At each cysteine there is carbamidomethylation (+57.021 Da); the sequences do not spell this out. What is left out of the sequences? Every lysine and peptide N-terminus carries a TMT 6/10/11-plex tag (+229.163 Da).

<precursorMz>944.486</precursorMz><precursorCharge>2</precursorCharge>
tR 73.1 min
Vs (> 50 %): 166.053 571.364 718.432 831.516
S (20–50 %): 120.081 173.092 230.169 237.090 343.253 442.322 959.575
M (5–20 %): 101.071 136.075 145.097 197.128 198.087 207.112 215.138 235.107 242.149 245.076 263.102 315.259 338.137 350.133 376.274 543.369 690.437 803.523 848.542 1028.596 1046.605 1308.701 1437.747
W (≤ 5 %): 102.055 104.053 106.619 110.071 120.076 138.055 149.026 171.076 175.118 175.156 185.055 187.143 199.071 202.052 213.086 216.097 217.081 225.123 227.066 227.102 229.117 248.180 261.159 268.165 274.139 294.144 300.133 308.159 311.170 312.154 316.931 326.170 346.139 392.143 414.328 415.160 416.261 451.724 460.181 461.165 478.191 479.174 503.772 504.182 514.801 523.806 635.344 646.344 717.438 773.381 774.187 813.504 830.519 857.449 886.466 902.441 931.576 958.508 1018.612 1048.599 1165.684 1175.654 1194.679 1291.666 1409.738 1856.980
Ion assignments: 166.05 -> y1, 237.09 -> y2, 338.14 -> y3, 343.25 -> b1, 442.32 -> b2, 571.36 -> b3, 718.43 -> b4, 831.52 -> b5, 959.58 -> b6, 1046.61 -> b7, 1308.70 -> b9, 1437.75 -> b10, 173.09 -> y2-CH4SO, 274.14 -> y3-CH4SO, 813.50 -> b5-H2O, 1028.60 -> b7-H2O, 1175.65 -> b8-H2O, 1291.67 -> b9-NH3, 315.26 -> a1, 414.33 -> a2, 543.37 -> a3, 690.44 -> a4, 803.52 -> a5, 931.58 -> a6, 1018.61 -> a7, 187.14 -> int(IT-CO), 197.13 -> int(IT-H2O), 198.09 -> int(QS-H2O), 207.11 -> int(SF-CO), 215.14 -> int(IT), 216.10 -> int(QS), 217.08 -> int(DE-CO), 227.07 -> int(DE-H2O), 229.12 -> int(VE), 235.11 -> int(SF), 242.15 -> int(LQ), 245.08 -> int(DE), 261.16 -> int(FL), 263.10 -> int(FD), 350.13 -> int(SFD), 392.14 -> int(FDE), 478.19 -> int(QSFD), 479.17 -> int(SFDE), 101.07 -> Imm-Q, 102.06 -> Imm-E, 104.05 -> Imm-M, 120.08 -> Imm-F, 230.17 -> cleaved tag
Peptide matches:
1) IVEFLQSFDEITAM(+15.99) [secure]
Mods: oxidation on M14
Elemental formula: C83[13C]4H135N16[15N]O27S
Monoisotopic mass: 1886.9539 Da
Matched intensity: 86%
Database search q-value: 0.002
Taxon: Homo sapiens
Measured neutral mass: 1886.957 Da
Cleavage: one end was not made by the enzyme
Order not fixed by the main ion series: F8-D9

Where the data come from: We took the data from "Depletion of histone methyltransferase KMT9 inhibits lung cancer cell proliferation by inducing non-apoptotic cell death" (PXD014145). The specimen is from Homo sapiens. The study asks what the histone methyltransferase KMT9 does in lung cancer cells. A549 lung adenocarcinoma cells were transfected with control siRNA or siRNA against KMT9alpha (4 replicates each), and proteomes were compared by TMT multiplexing alongside RNA-Seq and functional assays. Recorded for this sample: strain: A549; material: cells; time: 3 days after transfection; medium: DMEM with 10% fetal calf serum; mixed conditions: siControl and siKMT9alpha knock-down, 4 replicates each. Peptides were produced with trypsin as the protease. Instrument: Q Exactive; fragmentation: HCD.